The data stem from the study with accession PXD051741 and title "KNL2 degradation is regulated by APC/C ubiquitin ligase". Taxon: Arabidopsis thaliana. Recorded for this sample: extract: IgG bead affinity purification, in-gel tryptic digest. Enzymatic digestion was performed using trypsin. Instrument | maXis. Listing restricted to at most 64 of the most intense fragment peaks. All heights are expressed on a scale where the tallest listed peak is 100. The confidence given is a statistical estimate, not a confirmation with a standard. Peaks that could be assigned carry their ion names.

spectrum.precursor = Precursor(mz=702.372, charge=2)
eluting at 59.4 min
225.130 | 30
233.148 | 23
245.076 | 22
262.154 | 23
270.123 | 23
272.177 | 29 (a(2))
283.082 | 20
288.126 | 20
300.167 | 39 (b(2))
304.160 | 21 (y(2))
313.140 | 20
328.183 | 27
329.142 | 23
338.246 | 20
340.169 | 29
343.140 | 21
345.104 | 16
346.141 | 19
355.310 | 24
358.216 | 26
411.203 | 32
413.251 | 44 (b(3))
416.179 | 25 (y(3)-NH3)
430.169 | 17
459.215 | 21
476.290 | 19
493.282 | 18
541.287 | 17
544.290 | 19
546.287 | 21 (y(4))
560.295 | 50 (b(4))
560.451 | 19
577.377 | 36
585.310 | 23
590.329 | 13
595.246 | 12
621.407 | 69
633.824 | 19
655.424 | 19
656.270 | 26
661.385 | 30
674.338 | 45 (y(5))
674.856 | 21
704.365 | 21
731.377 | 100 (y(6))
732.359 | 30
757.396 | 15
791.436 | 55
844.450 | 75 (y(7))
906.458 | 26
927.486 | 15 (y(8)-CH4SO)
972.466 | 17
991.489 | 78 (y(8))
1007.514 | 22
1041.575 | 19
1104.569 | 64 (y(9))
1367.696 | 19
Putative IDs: {"LWLM[Oxidation]LGQLEER": "99%"}
Modifications: oxidation on M4
Chemical formula: C63H102N16O18S
Calculated mass: 1402.7279 Da
Backbone bonds with an ion: 7 of 10
Precursor neutral mass: 1402.729 Da
Order taken from the database: L1-W2, L8-E9, E10-R11